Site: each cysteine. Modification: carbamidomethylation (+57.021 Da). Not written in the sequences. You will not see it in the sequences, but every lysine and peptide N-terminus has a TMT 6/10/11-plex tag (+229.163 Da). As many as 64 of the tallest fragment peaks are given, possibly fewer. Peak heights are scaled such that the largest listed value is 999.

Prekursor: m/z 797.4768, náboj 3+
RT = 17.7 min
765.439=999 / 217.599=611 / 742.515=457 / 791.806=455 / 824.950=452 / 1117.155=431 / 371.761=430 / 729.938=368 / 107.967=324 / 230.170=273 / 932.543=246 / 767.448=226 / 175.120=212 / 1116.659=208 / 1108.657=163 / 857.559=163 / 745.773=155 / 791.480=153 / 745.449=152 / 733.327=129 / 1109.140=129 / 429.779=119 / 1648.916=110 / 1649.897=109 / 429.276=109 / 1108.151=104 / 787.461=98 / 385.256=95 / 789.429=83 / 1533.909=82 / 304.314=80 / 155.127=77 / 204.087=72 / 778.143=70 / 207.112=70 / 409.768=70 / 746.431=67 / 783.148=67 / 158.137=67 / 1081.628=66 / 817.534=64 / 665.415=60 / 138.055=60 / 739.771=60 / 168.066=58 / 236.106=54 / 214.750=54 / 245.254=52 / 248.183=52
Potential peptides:
1. TKEDEKDDKPIR 0.99
PTMs: only the fixed ones
Chemical formula: C93[13C]16H184N22[15N]4O32
Theoretical neutral mass: 2389.3988 Da
Backbone bonds with an ion: 7 of 11
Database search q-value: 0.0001
Source protein: 26S proteasome regulatory subunit 7 (Psmc2, Q63347)
Measured neutral mass: 2389.409 Da
Stretches of unproven order: T1-E3, K6-D7, P10-I11
Peak labels:
765.439=999 [none] / 217.599=611 [none] / 742.515=457 [y4] / 791.806=455 [prec-NH3+++] / 824.950=452 [b8++] / 1117.155=431 [none] / 371.761=430 [y4++] / 729.938=368 [y8++] / 107.967=324 [none] / 230.170=273 [cleaved tag] / 932.543=246 [b4] / 767.448=226 [b7++] / 175.120=212 [y1] / 1116.659=208 [none] / 1108.657=163 [b11++] / 857.559=163 [none] / 745.773=155 [none] / 791.480=153 [prec-H2O+++] / 745.449=152 [none] / 733.327=129 [none] / 1109.140=129 [none] / 429.779=119 [y5++ iso1] / 1648.916=110 [b8] / 1649.897=109 [none] / 429.276=109 [y5++] / 1108.151=104 [none] / 787.461=98 [y9++] / 385.256=95 [y3] / 789.429=83 [none] / 1533.909=82 [none] / 304.314=80 [none] / 155.127=77 [none] / 204.087=72 [none] / 778.143=70 [none] / 207.112=70 [none] / 409.768=70 [none] / 746.431=67 [none] / 783.148=67 [none] / 158.137=67 [none] / 1081.628=66 [none] / 817.534=64 [b3] / 665.415=60 [y7++] / 138.055=60 [none] / 739.771=60 [none] / 168.066=58 [none] / 236.106=54 [none] / 214.750=54 [none] / 245.254=52 [none] / 248.183=52 [none]

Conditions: Sample source (organism): Rattus norvegicus. Recorded for this sample: material: adenohypophysis; multiplexed conditions: negative control and GnRH (gonadorelin) treated. The digestion used trypsin. Spectra from Q Exactive HF, fragmentation method HCD.